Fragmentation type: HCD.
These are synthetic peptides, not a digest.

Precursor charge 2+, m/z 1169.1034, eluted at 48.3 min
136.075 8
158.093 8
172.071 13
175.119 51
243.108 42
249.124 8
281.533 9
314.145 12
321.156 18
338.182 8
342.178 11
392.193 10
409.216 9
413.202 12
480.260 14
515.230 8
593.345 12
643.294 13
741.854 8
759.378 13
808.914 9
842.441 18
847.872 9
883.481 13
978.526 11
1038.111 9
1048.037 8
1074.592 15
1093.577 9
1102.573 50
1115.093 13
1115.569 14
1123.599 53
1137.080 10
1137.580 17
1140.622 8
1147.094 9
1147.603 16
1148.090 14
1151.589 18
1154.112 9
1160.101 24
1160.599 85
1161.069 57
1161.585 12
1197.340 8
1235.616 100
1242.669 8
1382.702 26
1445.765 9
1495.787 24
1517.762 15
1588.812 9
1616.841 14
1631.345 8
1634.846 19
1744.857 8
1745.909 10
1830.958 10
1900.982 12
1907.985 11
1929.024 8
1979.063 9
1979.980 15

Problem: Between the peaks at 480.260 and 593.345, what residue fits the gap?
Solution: It works out to 113.085, which fits leucine or isoleucine (L/I) (residue mass 113.084).

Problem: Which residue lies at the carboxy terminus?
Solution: Arginine (R)

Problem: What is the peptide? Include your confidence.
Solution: GNAVAC(cam)LRLFPC(cam)SAVQLAAYR (99%)

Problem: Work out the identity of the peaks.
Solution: Imm-Y (136.075), y1-NH3 (158.093), b2 (172.071), y1 (175.119), b3 (243.108), y2-NH3 (321.156), y2 (338.182), b4 (342.178), y3-NH3 (392.193), y3 (409.216), y4 (480.260), int PC(cam)SAV (515.230), y5 (593.345), b14^2 (759.378), b15^2 (808.914), b8 (842.441), y9 (978.526), y18^2 (1048.037), a10 (1074.592), b10 (1102.573), precursor-H2O^2 (1160.101), precursor-NH3^2 (1160.599), y11 (1235.616), y12 (1382.702), y13 (1495.787), b14 (1517.762), y14-NH3 (1634.846), b16 (1744.857), y16-NH3 (1907.985)